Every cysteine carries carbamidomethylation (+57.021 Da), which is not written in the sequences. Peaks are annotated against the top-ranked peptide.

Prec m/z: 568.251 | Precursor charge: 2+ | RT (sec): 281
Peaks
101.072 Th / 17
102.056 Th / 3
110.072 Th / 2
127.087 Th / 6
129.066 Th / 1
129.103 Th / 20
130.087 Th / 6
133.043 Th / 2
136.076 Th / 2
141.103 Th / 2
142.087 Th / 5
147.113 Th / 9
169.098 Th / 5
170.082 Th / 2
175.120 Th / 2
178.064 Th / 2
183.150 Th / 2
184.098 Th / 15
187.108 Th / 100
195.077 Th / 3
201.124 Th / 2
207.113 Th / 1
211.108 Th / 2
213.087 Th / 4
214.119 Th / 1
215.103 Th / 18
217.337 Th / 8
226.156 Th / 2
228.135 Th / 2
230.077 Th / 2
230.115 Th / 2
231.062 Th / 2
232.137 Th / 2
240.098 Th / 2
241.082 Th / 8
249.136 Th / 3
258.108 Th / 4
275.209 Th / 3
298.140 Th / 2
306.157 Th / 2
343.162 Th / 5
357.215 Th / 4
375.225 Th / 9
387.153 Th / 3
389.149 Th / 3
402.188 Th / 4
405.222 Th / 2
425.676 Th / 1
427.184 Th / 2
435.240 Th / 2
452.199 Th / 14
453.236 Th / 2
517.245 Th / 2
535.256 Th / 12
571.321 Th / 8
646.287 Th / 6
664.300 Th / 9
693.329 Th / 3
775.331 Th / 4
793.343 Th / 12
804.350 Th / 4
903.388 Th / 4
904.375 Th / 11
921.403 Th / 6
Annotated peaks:
m/z 187.108: a2
m/z 129.103: y1-18
m/z 215.103: b2
m/z 101.072: immonium Q
m/z 452.199: y6-18^2
m/z 793.343: y5
m/z 535.256: y3
m/z 904.375: y6-17
m/z 375.225: y2
m/z 664.300: y4
m/z 147.113: y1
m/z 921.403: y6
m/z 130.087: y1-17
m/z 646.287: y4-18
m/z 343.162: b3
m/z 775.331: y5-18
m/z 258.108: int. QE
m/z 357.215: y2-18
m/z 903.388: y6-18
m/z 102.056: immonium E
m/z 389.149: int. CK[Succinyl]
m/z 387.153: int. QEE
m/z 133.043: immonium C(cam)
m/z 517.245: y3-18
m/z 228.135: int. VQ
m/z 240.098: int. QE-18
m/z 230.115: int. QE-28
Best candidate: DVQEECK[Succinyl]K
Assignment confidence: 0.99
Modifications: succinylation on K7
Molecular formula: C45H74N12O20S
Intensity explained: 71%
Bonds covered: 6 of 7
Organism: Mus musculus
Measured neutral mass: 1134.487 Da
Order not fixed by the main ion series: D1-V2

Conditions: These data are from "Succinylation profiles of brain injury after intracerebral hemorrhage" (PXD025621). Origin (species): Mus musculus. Conditions of this sample: strain: C57BL/6; material: brain tissue; treatment: sham (saline injection); time: 3 days after surgery; extract: succinyllysine-enriched peptides. The enzyme used for digestion was trypsin. Spectra from Q Exactive HF, fragmentation method HCD.